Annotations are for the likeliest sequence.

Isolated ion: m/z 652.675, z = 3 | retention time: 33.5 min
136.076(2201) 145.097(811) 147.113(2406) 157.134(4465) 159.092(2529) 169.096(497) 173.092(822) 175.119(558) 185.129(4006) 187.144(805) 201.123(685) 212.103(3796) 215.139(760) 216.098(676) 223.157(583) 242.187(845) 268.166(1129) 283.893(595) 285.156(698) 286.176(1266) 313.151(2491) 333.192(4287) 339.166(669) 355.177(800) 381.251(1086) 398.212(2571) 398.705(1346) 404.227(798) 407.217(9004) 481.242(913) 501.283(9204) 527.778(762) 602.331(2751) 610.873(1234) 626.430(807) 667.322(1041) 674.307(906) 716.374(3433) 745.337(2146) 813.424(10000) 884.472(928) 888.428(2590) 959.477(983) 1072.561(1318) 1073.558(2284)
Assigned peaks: 147.113 y1+; 333.192 y2+; 404.227 y3+; 501.283 y4+; 602.331 y5+; 716.374 y6+; 813.424 y7+; 407.217 y7++; 884.472 y8+; 185.129 b2+; 286.176 b3+; 626.430 b6+; 1072.561 b10+; 398.212 y7-H2O++; 398.705 y7-NH3++; 268.166 b3-H2O+; 381.251 b4-H2O+; 527.778 b10-H2O++; 157.134 a2+; 145.097 internal AT-CO; 169.096 internal AP; 173.092 internal AT; 187.144 internal TL-CO; 201.123 internal VT; 212.103 internal PN; 215.139 internal TL; 216.098 internal NT; 242.187 internal LK; 313.151 internal PNT; 355.177 internal PAW; 481.242 internal PNTPA; 667.322 internal PNTPAW; 159.092 imm(W)
Leading candidate: IATLKVTDDDAPNTPAWK, probability 99%
Chemical formula: C87H138N22O29
Explained intensity: 84%
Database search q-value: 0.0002
From protein: Cadherin-1 (Cdh1, P09803)
Position in protein: 395-412
Species: Mus musculus
Neutral mass: 1955.003 Da
Residues the ladder does not order: I1-A2, L4-V6, T7-D10

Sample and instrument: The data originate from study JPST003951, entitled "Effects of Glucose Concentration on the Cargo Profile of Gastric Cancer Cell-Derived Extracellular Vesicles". Origin (species): Mus musculus. The study asks how glucose availability shapes the cargo of extracellular vesicles released by gastric cancer cells. GAN-KP mouse gastric cancer cells were cultured in normal glucose, high glucose or long-term high glucose (a model of chronic diabetes), and EVs from the conditioned media were profiled by proteomics and transcriptomics. Sample conditions: strain: GAN-KP gastric cancer cells; material: extracellular vesicles from conditioned medium. The peptides come from proteins digested with trypsin. Instrument = Q Exactive.